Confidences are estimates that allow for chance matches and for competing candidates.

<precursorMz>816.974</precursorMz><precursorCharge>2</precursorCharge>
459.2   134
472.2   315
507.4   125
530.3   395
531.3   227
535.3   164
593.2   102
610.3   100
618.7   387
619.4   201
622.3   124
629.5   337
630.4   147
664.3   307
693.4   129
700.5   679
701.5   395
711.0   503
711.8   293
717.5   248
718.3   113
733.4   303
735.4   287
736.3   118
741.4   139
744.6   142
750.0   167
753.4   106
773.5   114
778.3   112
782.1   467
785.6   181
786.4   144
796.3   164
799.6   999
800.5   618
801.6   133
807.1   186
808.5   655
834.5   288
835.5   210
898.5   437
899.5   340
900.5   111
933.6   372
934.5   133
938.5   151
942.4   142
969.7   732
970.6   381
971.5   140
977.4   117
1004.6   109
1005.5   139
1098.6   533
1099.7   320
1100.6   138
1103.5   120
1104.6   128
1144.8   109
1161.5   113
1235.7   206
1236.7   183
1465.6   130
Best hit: VIGQHEAVVAVANAVR (secure, 99%)
Chemical formula: C71H121N23O21
Explained intensity: 58%
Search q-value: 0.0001
Assignments:
* 507.4 = a5
* 530.3 = y5
* 535.3 = b5
* 618.7 = y12^2
* 629.5 = y6
* 630.4 = y6 M+1
* 664.3 = b6
* 700.5 = y7
* 701.5 = y7 M+1
* 711.0 = y14^2
* 717.5 = b7-18
* 735.4 = b7
* 736.3 = b7 M+1
* 799.6 = y8
* 800.5 = y8 M+1
* 834.5 = b8
* 898.5 = y9
* 933.6 = b9
* 934.5 = b9 M+1
* 969.7 = y10
* 970.6 = y10 M+1
* 1004.6 = b10
* 1098.6 = y11
* 1099.7 = y11 M+1
* 1235.7 = y12
* 1236.7 = y12 M+1

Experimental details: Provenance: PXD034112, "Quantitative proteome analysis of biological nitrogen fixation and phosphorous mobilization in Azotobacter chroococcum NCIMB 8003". Sample details: organism: Azotobacter chroococcum; strain: NCIMB 8003; material: cells. Digestion was done with trypsin. Acquisition details: instrument Orbitrap Fusion, fragmentation CID. Fragment masses are of low resolution, good to about 0.5 m/z.